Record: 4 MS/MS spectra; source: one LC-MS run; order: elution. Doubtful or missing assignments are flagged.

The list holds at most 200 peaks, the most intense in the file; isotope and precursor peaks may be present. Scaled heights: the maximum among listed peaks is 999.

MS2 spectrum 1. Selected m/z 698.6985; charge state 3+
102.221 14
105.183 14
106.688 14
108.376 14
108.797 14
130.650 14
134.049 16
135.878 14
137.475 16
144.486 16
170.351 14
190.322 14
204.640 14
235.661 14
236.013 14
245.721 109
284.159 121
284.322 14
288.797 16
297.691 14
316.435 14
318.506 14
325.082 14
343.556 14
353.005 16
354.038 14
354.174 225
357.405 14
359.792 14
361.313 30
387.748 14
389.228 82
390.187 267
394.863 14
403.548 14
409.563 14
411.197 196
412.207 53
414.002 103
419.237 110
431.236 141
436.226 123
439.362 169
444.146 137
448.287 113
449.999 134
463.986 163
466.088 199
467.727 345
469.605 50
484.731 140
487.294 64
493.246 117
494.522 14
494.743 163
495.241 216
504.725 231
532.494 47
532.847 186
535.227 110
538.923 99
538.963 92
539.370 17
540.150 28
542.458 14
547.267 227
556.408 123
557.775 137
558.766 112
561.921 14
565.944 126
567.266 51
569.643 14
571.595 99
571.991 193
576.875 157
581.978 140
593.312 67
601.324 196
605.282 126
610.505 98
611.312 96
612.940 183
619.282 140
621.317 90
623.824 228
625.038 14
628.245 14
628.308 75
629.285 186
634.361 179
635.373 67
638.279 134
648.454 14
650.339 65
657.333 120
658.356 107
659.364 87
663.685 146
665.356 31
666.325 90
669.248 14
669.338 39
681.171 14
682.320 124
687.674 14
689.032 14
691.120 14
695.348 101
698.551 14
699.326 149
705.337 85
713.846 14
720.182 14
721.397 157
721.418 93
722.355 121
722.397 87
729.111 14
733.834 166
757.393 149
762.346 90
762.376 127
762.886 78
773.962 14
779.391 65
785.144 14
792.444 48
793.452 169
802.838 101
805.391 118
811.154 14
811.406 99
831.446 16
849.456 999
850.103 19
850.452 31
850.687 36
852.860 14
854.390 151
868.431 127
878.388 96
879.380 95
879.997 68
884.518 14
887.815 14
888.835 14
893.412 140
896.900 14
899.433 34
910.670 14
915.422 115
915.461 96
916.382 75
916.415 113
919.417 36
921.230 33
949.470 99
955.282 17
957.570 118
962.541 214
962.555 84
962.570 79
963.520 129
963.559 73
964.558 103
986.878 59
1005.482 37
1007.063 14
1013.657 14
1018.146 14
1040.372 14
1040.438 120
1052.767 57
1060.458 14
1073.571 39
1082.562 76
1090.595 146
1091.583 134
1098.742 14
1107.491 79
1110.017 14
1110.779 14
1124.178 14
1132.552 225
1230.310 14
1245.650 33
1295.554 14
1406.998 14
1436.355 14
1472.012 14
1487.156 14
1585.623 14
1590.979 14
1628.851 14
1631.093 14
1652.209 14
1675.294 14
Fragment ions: y4 (487.294); y5 +F (634.361); y6 +S (721.397); y7 +A (792.444); y8 +G (849.456); y9 +L (962.541); y10 +Q (1090.595); y13++ +PGA (658.356); b3 +[Carbamidomethyl]-QHL (436.226); b4 +G (493.246); b7 +ATG (722.355); b8 +G (779.391); b8++ (390.187); b12 (1132.552); b13 +L (1245.650); y8-H2O (831.446); y10-NH3 (1073.571); y12-NH3++ (601.324); y16-NH3++ (757.393); b5-NH3 (547.267); b7-NH3 (705.337); b8-NH3 (762.346); b10-H2O (915.461); b12-H2O++ (557.775); int PGAQ (354.174); y6 13C (722.397); y8 13C (850.452)
Proposed sequence: [Carbamidomethyl]-QHLGATGGPGAQLGASFLQAR
How sure: 0.60
Could also be: QH[Carbamidomethyl]LGATGGPGAQLGASFLQAR - 0.10; something unlisted - 0.30
Same sequence; the site is what is uncertain.

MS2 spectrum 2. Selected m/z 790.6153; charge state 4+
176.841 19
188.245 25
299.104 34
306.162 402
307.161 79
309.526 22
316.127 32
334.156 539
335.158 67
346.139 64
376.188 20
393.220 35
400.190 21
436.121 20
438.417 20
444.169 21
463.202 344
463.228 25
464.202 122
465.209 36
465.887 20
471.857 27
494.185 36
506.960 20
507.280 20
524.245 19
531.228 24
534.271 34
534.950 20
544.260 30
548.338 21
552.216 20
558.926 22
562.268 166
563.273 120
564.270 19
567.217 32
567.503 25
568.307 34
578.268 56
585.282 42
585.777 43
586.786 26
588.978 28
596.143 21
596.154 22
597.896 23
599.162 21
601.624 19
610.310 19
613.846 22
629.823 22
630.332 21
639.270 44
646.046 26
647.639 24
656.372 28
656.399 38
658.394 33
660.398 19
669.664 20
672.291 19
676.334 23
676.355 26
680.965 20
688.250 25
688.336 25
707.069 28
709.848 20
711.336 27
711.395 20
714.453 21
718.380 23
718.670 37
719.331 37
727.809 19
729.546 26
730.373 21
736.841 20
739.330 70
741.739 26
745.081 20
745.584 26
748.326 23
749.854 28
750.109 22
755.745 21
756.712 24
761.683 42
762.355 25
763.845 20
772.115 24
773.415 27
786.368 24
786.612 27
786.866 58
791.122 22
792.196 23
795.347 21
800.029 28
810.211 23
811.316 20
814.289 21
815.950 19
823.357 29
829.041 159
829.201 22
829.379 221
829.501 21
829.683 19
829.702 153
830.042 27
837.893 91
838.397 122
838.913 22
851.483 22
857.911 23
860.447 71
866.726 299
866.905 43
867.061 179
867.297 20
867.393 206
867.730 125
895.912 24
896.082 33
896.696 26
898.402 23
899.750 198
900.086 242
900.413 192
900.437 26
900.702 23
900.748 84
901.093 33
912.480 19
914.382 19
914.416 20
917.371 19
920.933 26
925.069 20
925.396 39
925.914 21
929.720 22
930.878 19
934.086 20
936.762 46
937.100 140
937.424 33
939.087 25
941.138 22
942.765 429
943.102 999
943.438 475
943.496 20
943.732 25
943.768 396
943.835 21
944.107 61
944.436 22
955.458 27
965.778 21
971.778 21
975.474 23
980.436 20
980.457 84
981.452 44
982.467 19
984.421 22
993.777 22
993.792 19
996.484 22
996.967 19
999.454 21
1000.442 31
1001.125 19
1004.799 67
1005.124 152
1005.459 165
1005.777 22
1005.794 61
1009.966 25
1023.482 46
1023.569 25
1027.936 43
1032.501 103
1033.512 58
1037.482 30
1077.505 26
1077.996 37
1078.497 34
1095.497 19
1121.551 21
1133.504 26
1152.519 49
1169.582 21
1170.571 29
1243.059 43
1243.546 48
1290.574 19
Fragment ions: y5 (658.394); y6 +D (773.415); y7 +S (860.447); y8 +D (975.474); y9 +G (1032.501); y10++ +H (585.282); y15++ (837.893); y15+++ (558.926); y18++ +GID (980.457); y19++ +H[Carbamidomethyl] (1077.505); y19+++ (718.670); y20+++ +E (761.683); y21+++ +D (800.029); y22++ +S (1243.059); y22+++ (829.041); y23+++ +I (866.726); y24+++ +V (899.750); y25+++ +E (942.765); y26+++ +W (1004.799); b2 +FW (334.156); b3 +E (463.202); b4 +V (562.268); b16++ (914.416); y10-NH3 (1152.519); y20-NH3++ (1133.504); y23-H2O++ (1290.574); b4-H2O (544.260); a2 (306.162); a4 (534.271); parent-NH3++++ (786.368); int WE (316.127); b2 13C (335.158); b3 13C (464.202); b3 13C2 (465.209); b4 13C (563.273); y22+++ 13C (829.379); y15++ 13C (838.397); y23+++ 13C (867.061); y23+++ 13C2 (867.393); y23+++ 13C3 (867.730); y24+++ 13C (900.086); y24+++ 13C2 (900.413); y24+++ 13C3 (900.748); y25+++ 13C (943.102); y25+++ 13C2 (943.438); y25+++ 13C3 (943.768); y26+++ 13C (1005.124); y26+++ 13C2 (1005.459); y26+++ 13C3 (1005.794); y9 13C (1033.512)
Proposed sequence: FWEVISDEH[Carbamidomethyl]GIDPTGSYHGDSDLQLER
How sure: 0.55
Could also be: FWEVISDEHGID[Carbamidomethyl]PTGSYHGDSDLQLER - 0.05; FWEVISD[Carbamidomethyl]EHGIDPTGSYHGDSDLQLER - 0.05; something unlisted - 0.35
Same sequence; the site is what is uncertain.

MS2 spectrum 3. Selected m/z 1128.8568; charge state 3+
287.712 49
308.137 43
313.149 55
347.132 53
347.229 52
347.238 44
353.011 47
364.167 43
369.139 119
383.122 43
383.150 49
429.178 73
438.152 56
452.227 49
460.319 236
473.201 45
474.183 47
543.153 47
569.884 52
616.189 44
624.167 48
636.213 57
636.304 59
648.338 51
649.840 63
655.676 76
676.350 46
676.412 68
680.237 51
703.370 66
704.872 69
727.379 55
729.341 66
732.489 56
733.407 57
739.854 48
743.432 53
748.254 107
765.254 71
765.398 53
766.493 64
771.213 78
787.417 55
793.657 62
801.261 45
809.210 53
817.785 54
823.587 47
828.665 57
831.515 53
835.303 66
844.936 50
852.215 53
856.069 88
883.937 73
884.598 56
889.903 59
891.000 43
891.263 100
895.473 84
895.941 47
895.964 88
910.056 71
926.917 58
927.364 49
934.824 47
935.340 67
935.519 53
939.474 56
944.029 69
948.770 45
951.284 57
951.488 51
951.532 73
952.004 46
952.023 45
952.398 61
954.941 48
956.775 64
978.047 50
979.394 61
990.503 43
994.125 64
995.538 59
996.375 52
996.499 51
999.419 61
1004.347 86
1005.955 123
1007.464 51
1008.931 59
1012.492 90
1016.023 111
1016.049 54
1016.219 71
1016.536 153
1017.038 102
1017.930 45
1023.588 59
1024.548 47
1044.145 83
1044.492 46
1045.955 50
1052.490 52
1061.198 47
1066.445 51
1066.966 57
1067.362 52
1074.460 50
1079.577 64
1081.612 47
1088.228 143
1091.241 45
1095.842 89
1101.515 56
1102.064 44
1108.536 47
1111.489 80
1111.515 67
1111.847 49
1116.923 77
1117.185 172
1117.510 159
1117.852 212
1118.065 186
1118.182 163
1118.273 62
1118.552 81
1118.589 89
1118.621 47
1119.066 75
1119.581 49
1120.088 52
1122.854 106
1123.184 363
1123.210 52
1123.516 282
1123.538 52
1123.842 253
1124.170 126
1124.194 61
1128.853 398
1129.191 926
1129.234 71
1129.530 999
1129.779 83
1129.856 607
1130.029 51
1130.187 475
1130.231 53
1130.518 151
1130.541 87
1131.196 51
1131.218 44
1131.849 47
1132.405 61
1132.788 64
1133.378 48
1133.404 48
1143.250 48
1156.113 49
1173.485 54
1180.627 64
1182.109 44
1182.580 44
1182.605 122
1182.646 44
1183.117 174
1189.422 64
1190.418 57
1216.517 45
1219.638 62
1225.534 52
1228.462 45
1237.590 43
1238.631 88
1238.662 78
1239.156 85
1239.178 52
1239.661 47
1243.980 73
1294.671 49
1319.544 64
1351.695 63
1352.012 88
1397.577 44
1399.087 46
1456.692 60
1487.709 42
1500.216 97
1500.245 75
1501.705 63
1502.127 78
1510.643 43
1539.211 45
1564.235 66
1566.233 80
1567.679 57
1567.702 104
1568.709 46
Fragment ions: y3 +ISK (347.229); y4 +L (460.319); y9 (935.519); y11 +GS (1079.577); y12 +T (1180.627); y14 +GG (1294.671); y15 +G (1351.695); y15++ (676.350); y18++ +HSL (844.936); y19++ +T (895.473); y20++ +L (952.004); y21++ +Q (1016.023); y23++ +GF (1118.065); y24++ +Q (1182.109); y25++ +L (1238.662); y30++ (1564.235); b4 (474.183); b18++ (1045.955); b19++ +G (1074.460); b23++ (1225.534); y13-H2O (1219.638); b3-H2O (369.139); b7-H2O (891.263); b8-H2O (1004.347); b9-H2O (1132.405); b9-NH3 (1133.378); b10-H2O (1189.422); b16-NH3++ (952.398); b17-NH3++ (1008.931); b22-NH3++ (1173.485); b23-H2O++ (1216.517); b27-H2O++ (1397.577); b29-H2O++ (1510.643); b30-NH3++ (1567.702); parent-H2O+++ (1122.854); parent-NH3+++ (1123.184); parent+++ (1128.853); parent-NH3+++ 13C (1123.516); parent-NH3+++ 13C2 (1123.842); parent-NH3+++ 13C3 (1124.170); parent+++ 13C (1129.191); parent+++ 13C2 (1129.530); parent+++ 13C3 (1129.856); b9-H2O 13C (1133.404); y24++ 13C (1182.605); y24++ 13C2 (1183.117); b10-H2O 13C (1190.418); y25++ 13C (1239.156); y25++ 13C2 (1239.661)
Proposed sequence: [Carbamidomethyl]-EAESC[Carbamidomethyl]DC[Carbamidomethyl]LQGFQLTHSLGGGTGSGM[Oxidation]GTLLISK
How sure: 0.15
Could also be: [Carbamidomethyl]-EAESC[Carbamidomethyl]DC[Carbamidomethyl]LQGFQLTHSLGGGTGSGM[Oxidation]GTLLLSK - 0.15; something unlisted - 0.70
The sequence fits with Ile and with Leu.

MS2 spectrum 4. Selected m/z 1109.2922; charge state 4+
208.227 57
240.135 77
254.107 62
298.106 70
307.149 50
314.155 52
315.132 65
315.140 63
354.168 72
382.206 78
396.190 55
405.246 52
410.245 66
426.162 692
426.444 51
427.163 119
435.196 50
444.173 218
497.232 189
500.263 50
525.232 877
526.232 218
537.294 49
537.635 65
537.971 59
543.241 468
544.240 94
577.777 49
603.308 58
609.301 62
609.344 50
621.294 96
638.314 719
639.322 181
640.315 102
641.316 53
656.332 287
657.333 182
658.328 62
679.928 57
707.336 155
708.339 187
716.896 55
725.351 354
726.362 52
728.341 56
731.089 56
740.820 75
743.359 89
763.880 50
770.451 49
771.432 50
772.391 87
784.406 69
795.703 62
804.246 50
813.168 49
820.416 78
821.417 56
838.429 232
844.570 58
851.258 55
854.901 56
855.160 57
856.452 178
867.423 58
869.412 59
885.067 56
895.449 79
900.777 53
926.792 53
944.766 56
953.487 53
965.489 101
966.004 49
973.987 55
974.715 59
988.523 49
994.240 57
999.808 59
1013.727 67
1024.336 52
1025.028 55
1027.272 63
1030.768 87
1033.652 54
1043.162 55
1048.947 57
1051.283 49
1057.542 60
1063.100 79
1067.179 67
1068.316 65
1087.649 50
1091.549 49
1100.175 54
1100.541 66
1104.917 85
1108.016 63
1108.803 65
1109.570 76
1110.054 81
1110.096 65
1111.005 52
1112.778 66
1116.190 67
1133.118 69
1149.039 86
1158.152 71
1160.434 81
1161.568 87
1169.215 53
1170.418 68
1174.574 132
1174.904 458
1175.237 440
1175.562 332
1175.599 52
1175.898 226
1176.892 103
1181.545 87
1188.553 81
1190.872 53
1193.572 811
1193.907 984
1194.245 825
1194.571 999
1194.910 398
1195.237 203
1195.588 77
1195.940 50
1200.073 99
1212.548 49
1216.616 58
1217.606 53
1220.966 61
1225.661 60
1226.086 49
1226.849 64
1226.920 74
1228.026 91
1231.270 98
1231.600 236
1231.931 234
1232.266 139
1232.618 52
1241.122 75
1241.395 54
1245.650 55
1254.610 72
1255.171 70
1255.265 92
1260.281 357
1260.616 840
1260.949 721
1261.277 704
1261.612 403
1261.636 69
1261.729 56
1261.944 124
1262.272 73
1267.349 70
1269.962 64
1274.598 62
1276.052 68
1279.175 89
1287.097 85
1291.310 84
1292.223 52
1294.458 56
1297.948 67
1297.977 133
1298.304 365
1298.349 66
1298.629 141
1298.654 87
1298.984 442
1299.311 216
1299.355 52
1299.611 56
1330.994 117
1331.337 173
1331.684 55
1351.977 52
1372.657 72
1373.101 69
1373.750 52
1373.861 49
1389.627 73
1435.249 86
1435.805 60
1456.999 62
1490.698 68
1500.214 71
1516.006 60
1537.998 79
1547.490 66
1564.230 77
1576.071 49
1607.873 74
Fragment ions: y22++ (1226.086); y23++ +F (1299.611); y27+++ (999.808); y32+++ (1174.574); y33+++ +G (1193.572); y34+++ +L (1231.270); y35+++ +S (1260.281); y36+++ +I (1297.977); y37+++ +V (1330.994); b3 +[Carbamidomethyl]-EEQ (444.173); b4 +V (543.241); b5 +I (656.332); b6 +S (743.359); b7 +L (856.452); y6-NH3 (603.308); y13-NH3++ (708.339); y27-NH3++ (1490.698); b2-H2O (298.106); b3-H2O (426.162); b4-H2O (525.232); b5-H2O (638.314); b6-H2O (725.351); b7-H2O (838.429); b8-H2O (895.449); b3-H2O 13C (427.163); b4-H2O 13C (526.232); b4 13C (544.240); b5-H2O 13C (639.322); b5 13C (657.333); y32+++ 13C (1174.904); y32+++ 13C2 (1175.237); y32+++ 13C3 (1175.562); y33+++ 13C (1193.907); y33+++ 13C2 (1194.245); y33+++ 13C3 (1194.571); y34+++ 13C (1231.600); y34+++ 13C2 (1231.931); y34+++ 13C3 (1232.266); y35+++ 13C (1260.616); y35+++ 13C2 (1260.949); y35+++ 13C3 (1261.277); y36+++ 13C (1298.304); y36+++ 13C2 (1298.629); y37+++ 13C (1331.337)
Proposed sequence: [Carbamidomethyl]-EEQVISLGPQVAEGENVFGVC[Carbamidomethyl]HIFASFNDTFVHVTDLSGK
How sure: 0.25
Could also be: EE[Carbamidomethyl]QVISLGPQVAEGENVFGVC[Carbamidomethyl]HIFASFNDTFVHVTDLSGK - 0.05; E[Carbamidomethyl]EQVISLGPQVAEGENVFGVC[Carbamidomethyl]HIFASFNDTFVHVTDLSGK - 0.05; something unlisted - 0.65
Same sequence; the site is what is uncertain.

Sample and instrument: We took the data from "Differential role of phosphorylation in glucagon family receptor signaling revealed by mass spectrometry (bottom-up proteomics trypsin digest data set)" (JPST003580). Organism(s): Homo sapiens. Experimental condition: strain: FreeStyle 293-F; material: cells; treatment: glucagon (1-29); dose: 1 µM; time: 10 min. Digestion protease: trypsin.